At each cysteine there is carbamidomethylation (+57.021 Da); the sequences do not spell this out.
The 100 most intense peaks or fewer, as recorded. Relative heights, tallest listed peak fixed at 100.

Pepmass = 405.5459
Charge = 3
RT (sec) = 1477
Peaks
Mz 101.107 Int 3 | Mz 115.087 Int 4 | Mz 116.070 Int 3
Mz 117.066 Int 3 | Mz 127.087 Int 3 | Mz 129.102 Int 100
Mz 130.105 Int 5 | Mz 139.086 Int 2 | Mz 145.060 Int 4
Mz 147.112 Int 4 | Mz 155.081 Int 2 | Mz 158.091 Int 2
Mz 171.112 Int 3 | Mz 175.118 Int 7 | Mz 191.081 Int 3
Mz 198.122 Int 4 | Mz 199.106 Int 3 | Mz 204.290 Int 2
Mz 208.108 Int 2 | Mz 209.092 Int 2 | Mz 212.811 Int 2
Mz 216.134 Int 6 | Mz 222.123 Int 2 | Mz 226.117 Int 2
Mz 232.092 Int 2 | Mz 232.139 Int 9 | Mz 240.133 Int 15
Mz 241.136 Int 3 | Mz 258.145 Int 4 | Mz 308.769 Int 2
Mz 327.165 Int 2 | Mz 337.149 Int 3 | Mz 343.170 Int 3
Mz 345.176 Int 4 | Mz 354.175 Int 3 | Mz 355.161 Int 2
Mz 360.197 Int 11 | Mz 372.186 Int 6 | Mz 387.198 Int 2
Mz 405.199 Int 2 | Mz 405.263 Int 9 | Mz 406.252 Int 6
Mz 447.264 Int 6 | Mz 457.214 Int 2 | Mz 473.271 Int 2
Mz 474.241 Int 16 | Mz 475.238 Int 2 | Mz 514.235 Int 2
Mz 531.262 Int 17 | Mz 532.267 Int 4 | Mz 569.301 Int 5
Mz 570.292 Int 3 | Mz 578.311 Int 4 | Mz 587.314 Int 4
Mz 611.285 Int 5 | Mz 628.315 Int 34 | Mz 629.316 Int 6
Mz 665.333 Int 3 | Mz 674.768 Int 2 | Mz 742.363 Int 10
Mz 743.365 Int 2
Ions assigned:
m/z 101.11: Imm-K
m/z 127.09: int(PG-28)
m/z 155.08: int(PG)
m/z 158.09: y1-17
m/z 175.12: y1
m/z 198.12: b2-18
m/z 199.11: b2-17
m/z 216.13: b2
m/z 232.14: y2
m/z 240.13: int(KE-18)
m/z 241.14: int(KE-18) M+1
m/z 258.15: int(KE)
m/z 327.17: b3-18
m/z 343.17: y3-17
m/z 345.18: b3
m/z 354.18: int(EKN-18)
m/z 360.20: y3
m/z 372.19: int(EKN)
m/z 457.21: y4-17
m/z 473.27: b4
m/z 474.24: y4
m/z 514.24: y5-17
m/z 531.26: y5
m/z 532.27: y5 M+1
m/z 569.30: b5-18
m/z 570.29: b5-17
m/z 587.31: b5
m/z 611.29: y6-17
m/z 628.32: y6
m/z 629.32: y6 M+1
m/z 742.36: y7
m/z 743.37: y7 M+1
Possible sequences:
1) SKEKNPGNQGR, 0.98
Elemental formula: C48H83N19O18
Precursor mass error: -0.4 ppm
Matched intensity: 52%
Bonds covered: 9 of 10
Residues the ladder does not order: S1-K2

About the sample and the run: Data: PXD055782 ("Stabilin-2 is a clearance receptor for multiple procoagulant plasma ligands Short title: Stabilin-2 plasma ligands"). The sample was sourced from Homo sapiens. Proteolysis: trypsin. Spectra from Q Exactive, fragmentation method HCD.